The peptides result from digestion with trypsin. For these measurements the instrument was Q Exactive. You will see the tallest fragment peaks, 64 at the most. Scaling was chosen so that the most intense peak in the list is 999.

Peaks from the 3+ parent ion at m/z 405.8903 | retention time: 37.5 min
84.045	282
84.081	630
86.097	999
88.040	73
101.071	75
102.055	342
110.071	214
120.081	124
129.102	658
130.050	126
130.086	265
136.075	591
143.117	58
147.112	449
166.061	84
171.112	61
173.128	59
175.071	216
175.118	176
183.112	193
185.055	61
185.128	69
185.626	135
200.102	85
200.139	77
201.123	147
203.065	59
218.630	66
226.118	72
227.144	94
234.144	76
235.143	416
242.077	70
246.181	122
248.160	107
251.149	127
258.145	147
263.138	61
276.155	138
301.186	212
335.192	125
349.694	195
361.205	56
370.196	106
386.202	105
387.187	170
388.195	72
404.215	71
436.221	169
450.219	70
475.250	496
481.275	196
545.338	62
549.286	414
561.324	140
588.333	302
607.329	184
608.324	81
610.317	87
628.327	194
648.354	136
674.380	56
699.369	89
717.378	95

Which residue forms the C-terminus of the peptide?
It is lysine (K).

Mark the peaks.
immonium E-H2O = 84.05, immonium K-NH3 = 84.08, immonium L/I = 86.10, immonium Q = 101.07, immonium E = 102.06, y1-H2O = 129.10, y1-NH3 = 130.09, y1 = 147.11, b2-NH3 = 183.11, b2 = 200.14, y2-H2O = 258.15, y2 = 276.16, b3 = 301.19, y3-H2O = 386.20, y3-NH3 = 387.19, y3 = 404.22, y4 = 475.25, b5-H2O = 481.28, y5 = 588.33, b6-H2O = 610.32, b6 = 628.33, y6-H2O = 699.37, y6 = 717.38

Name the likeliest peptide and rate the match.
KATPTELAQEK - very high